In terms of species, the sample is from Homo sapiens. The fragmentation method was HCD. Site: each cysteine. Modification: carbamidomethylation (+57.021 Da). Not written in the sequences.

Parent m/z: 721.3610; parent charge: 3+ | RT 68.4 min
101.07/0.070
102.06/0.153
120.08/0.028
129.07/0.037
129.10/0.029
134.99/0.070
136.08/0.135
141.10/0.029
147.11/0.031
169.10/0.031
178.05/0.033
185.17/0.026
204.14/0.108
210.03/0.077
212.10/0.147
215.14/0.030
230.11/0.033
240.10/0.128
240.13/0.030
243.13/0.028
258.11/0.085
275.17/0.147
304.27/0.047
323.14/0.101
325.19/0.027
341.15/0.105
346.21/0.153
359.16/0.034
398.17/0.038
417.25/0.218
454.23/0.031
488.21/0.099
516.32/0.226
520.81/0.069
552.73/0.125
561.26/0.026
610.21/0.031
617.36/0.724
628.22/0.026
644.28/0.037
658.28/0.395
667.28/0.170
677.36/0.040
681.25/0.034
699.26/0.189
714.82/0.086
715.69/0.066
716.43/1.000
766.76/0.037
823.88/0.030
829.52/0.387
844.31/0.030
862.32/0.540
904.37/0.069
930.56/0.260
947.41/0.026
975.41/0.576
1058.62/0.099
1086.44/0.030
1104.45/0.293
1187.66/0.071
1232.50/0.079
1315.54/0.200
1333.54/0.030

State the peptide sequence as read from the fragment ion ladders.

The precursor is at m/z 721.3610, its charge is 3+, and its neutral mass is 2161.061 Da.

y series (read from the C-terminus; start 19.018, water plus a proton):
y1 147.11: +128.09 = K
y2 204.14: +57.03 = G
y3 275.17: +71.03 = A
y4 346.21: +71.04 = A
y5 417.25: +71.04 = A
y6 516.32: +99.07 = V
y7 617.36: +101.04 = T
y8 716.43: +99.07 = V
y9 829.52: +113.09 = L/I
y10 930.56: +101.04 = T
y11 1058.62: +128.06 = Q
y12 1187.66: +129.04 = E
Subtract the last y ion from the whole peptide (MH+): 974.41 = a stretch of undetermined residues

The b ions, taken from the N-terminus, build up from a proton (1.007):
b2 169.10: +168.09 = a gap consistent with A + P
b3 240.13: +71.03 = A
b? 699.26: +459.13 = a stretch of undetermined residues
b? 862.32: +163.06 = Y
b? 975.41: +113.09 = L/I
b? 1104.45: +129.04 = E
b? 1232.50: +128.05 = Q

Reading, N- to C-terminus: {168.09}A{459.13}YLEQTLVTVAAAGK (unresolved stretches are given as masses). Read L as L or I.

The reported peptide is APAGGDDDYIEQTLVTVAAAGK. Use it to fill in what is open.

Gap 168.09 -> AP (168.090)
Gap 459.13 -> GGDDD (459.124)
Calculated mass 2161.054 Da; observed 2161.061 Da.

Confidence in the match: 98%
Ions assigned: 101.07 -> immonium Q, 102.06 -> immonium E, 129.07 -> int(AG), 129.10 -> y1-18, 136.08 -> immonium Y, 141.10 -> a2, 147.11 -> y1, 169.10 -> b2, 204.14 -> y2, 212.10 -> int(QT-18), 215.14 -> int(TL), 230.11 -> int(QT), 240.10 -> int(EQ-18), 240.13 -> b3, 243.13 -> int(IE), 258.11 -> int(EQ), 275.17 -> y3, 341.15 -> int(EQT-18), 346.21 -> y4, 359.16 -> int(EQT), 398.17 -> int(PAGGD), 417.25 -> y5, 516.32 -> y6, 520.81 -> y11-18^2+, 617.36 -> y7, 681.25 -> b8-18, 699.26 -> b8, 716.43 -> y8, 829.52 -> y9, 844.31 -> b9-18, 862.32 -> b9, 930.56 -> y10, 947.41 -> a10, 975.41 -> b10, 1058.62 -> y11, 1086.44 -> b11-18, 1104.45 -> b11, 1187.66 -> y12, 1232.50 -> b12, 1315.54 -> b13-18